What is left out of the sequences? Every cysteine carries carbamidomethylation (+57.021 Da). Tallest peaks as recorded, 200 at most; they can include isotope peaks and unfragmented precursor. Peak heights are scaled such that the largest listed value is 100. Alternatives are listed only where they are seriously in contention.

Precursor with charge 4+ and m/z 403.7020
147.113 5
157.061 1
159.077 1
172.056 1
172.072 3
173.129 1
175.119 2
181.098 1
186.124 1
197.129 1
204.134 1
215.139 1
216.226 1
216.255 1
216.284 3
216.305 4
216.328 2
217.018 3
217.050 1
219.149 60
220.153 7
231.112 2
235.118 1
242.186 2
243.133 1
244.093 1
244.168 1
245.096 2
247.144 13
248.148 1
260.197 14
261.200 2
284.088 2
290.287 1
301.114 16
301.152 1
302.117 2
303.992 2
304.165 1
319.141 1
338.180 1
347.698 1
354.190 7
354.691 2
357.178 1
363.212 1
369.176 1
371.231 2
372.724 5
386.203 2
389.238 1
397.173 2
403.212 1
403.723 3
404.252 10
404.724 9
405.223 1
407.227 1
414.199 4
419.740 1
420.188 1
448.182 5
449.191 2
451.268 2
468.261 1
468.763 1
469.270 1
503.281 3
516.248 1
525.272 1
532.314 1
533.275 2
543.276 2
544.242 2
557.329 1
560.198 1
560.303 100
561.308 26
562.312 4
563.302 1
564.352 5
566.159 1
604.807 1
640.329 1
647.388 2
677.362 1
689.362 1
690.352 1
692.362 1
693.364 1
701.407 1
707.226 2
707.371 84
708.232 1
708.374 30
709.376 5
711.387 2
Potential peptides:
1. ASSSAGTDPHHLLYR - 90%
Modifications: none | Chemical formula: C69H106N22O23 | Error: -0.8 ppm | Matched intensity: 4% | Bond coverage: 10 of 14 | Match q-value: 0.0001 | Protein's organism: Bos taurus | Measured neutral mass: 1610.779 Da
Peak identities: y1 175.119 | y2 338.180 | y3 451.268 | y4 564.352 | y5 701.407 | y6++ 419.740 | y7++ 468.261 | y10++ 604.807 | y11++ 640.329 | b2 159.077 | b7-H2O 544.242 | y7++ isotope 468.763
Further peaks fit a co-eluting peptide: VFGNEIK (2+), giving y1 147.113 | b2 247.144 | y2 260.197 | b3 304.165 | y3 389.238 | y4 503.281 | y5 560.303 | y6 707.371

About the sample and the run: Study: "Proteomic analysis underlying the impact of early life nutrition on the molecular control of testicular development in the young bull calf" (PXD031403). The origin of the sample is Bos taurus. Recorded for this sample: material: testes parenchyma. The protein sample was treated with trypsin for digestion. Instrument: Q Exactive, HCD.